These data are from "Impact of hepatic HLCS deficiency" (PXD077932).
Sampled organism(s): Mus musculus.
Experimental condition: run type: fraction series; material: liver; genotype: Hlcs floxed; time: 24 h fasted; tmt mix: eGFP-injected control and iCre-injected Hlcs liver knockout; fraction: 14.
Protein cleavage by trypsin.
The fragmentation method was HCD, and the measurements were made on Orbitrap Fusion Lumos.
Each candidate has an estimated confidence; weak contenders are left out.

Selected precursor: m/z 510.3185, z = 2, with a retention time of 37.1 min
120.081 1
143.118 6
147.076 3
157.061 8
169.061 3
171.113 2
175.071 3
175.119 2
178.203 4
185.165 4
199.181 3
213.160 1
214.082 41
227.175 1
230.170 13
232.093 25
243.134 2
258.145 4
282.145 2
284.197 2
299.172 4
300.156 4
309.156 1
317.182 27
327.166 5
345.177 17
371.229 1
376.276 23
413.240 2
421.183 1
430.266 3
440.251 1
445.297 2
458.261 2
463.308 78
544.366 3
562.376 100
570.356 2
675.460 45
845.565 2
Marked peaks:
- y1 +K[TMT6plex], 376.276
- y2 +S, 463.308
- y3 +V, 562.376
- y4 +I, 675.460
- y6 +GL, 845.565
- b2 +SS, 175.071
- b3 +G, 232.093
- b4 +L, 345.177
- b5 +I, 458.261
- y2-H2O, 445.297
- y3-H2O, 544.366
- b2-H2O, 157.061
- b3-H2O, 214.082
- b4-H2O, 327.166
- b5-H2O, 440.251
- a2, 147.076
- a4, 317.182
- a5, 430.266
- int. GL-CO, 143.118
- int. GL, 171.113
- int. IV-CO, 185.165
- int. LI-CO, 199.181
- int. IV, 213.160
- int. LI, 227.175
- int. SGL, 258.145
- int. GLI, 284.197
- int. SGLI, 371.229
- whole tag, 230.170
Candidates, best first:
* SSGLIVSK[TMT6plex] (0.99)
Mods: a TMT 6/10/11-plex tag on K8 | Elemental formula: C42[13C]4H83N10[15N]O14 | Precursor error: -0.1 ppm | Matched intensity: 94% | Source protein: Dipeptidyl peptidase 9 (Dpp9, Q8BVG4) | Position in protein: 43-50 | Species: Mus musculus | Measured neutral mass: 1018.622 Da